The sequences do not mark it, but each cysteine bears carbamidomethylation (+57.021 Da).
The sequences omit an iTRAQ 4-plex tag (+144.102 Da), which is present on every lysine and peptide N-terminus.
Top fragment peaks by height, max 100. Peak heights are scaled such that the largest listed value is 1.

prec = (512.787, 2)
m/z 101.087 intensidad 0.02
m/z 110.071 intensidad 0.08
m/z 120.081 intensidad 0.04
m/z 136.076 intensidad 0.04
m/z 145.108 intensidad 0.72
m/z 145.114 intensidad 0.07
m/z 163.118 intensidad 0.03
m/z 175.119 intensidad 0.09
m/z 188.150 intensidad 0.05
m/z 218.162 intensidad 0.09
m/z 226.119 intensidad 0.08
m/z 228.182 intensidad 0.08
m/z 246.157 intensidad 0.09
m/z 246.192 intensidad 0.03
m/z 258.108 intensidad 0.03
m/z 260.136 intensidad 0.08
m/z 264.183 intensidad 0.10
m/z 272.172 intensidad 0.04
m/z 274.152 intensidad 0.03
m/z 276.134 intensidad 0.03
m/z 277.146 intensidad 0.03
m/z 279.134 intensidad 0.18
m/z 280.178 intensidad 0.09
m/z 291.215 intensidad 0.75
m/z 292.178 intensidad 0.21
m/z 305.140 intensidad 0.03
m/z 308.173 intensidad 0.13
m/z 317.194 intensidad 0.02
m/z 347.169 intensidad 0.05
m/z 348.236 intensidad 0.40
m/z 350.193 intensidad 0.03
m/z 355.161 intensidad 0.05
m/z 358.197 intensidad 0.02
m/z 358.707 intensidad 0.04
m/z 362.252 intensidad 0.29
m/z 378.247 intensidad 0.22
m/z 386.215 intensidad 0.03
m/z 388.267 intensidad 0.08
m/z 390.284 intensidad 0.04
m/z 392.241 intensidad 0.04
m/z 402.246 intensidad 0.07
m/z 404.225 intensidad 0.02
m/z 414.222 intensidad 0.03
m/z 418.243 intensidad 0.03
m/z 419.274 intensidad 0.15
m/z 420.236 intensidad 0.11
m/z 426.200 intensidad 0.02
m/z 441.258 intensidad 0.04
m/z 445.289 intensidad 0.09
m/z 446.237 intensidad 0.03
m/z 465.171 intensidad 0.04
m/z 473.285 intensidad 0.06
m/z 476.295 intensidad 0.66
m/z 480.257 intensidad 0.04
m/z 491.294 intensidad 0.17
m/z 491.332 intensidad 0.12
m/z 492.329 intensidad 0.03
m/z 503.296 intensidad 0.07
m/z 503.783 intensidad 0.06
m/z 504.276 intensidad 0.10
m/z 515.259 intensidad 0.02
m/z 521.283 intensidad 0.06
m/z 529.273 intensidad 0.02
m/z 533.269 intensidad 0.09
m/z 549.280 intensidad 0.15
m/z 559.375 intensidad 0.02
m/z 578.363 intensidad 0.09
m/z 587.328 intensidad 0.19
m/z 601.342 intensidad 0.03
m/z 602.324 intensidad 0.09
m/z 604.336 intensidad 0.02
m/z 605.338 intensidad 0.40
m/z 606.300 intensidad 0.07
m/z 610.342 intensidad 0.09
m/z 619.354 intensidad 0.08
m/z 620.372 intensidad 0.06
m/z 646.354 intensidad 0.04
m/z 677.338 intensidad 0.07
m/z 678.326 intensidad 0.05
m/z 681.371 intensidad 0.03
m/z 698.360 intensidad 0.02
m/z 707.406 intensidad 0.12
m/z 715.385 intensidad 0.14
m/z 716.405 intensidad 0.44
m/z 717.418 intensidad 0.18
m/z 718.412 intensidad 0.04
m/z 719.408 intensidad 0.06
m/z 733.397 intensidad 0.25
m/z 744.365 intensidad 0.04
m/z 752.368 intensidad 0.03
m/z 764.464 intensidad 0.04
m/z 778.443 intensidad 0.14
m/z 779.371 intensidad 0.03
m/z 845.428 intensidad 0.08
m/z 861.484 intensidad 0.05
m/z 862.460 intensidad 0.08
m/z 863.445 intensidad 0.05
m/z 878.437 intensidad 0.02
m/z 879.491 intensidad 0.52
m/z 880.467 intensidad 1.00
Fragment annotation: y1 (291.215); y2 (348.236); y3 (419.274); y4 (476.295); y5 (605.338); y6 (733.397); b1 (292.178); b2 (420.236); b3 (549.280); b4 (606.300); b5 (677.338); y3-NH3 (402.246); y5-H2O (587.328); y6-H2O (715.385); y6-H2O 2+ (358.197); a1 (264.183); a2 (392.241); a3 (521.283); p-H2O 2+ (503.783); p-NH3 2+ (504.276); EGA internal (258.108); imm. F (120.081); intact tag (145.108)
Best match: FQEGAGK
Confidence: almost certain
Calculated mass: 1023.5593 Da; Explained intensity: 42%; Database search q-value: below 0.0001; From protein: Peroxisomal carnitine O-octanoyltransferase (Crot, Q9DC50); Location: 58-64; Organism: Mus musculus; Observed mass: 1023.559 Da

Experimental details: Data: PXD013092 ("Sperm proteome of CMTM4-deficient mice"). The sample under study is from Mus musculus. Recorded for this sample: material: sperm; itraq mix: Cmtm4 knockout and wild type. Proteins were proteolysed with trypsin. Instrument of acquisition: Q Exactive.